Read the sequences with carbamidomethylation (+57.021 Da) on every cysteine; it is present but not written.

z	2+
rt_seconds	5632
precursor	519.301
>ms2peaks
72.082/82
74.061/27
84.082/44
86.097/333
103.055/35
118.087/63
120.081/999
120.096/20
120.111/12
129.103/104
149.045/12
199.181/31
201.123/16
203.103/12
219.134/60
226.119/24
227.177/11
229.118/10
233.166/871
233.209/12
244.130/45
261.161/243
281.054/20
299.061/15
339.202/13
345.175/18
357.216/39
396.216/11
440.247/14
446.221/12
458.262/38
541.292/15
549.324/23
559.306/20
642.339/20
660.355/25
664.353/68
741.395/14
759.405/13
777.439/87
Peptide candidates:
#1 FLIDKTTTV	99%
Mods: none
Formula: C48H80N10O15
Calculated mass: 1036.5805 Da
Intensity explained: 88%
Bonds covered: 5 of 8
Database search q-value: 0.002
Neutral mass: 1036.587 Da
Order taken from the database: F1-L2, K5-T7
Explained peaks: 118.087 (y1) | 219.134 (y2) | 549.324 (y5) | 664.353 (y6) | 777.439 (y7) | 261.161 (b2) | 201.123 (y2-H2O) | 233.166 (a2) | 199.181 (int. LI-CO) | 203.103 (int. TT) | 227.177 (int. LI) | 229.118 (int. ID) | 244.130 (int. DK) | 345.175 (int. DKT) | 357.216 (int. IDK) | 458.262 (int. IDKT) | 72.082 (V immonium) | 74.061 (T immonium) | 84.082 (K-NH3 immonium) | 86.097 (L/I immonium) | 120.081 (F immonium)

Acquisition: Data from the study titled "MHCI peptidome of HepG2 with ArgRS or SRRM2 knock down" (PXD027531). Species: Homo sapiens. The study asks how nuclear arginyl-tRNA synthetase (ArgRS) and the splicing factor SRRM2 regulate alternative splicing and downstream peptide presentation. MHC class I-bound peptides were immunopurified from HepG2 cells stably expressing a non-targeting control shRNA, an shRNA against RARS1 (ArgRS), or an shRNA against SRRM2, in three biological replicates each. The peptides under study were measured in the absence of a protease digestion step. MS/MS on Q Exactive HF, fragmentation by HCD.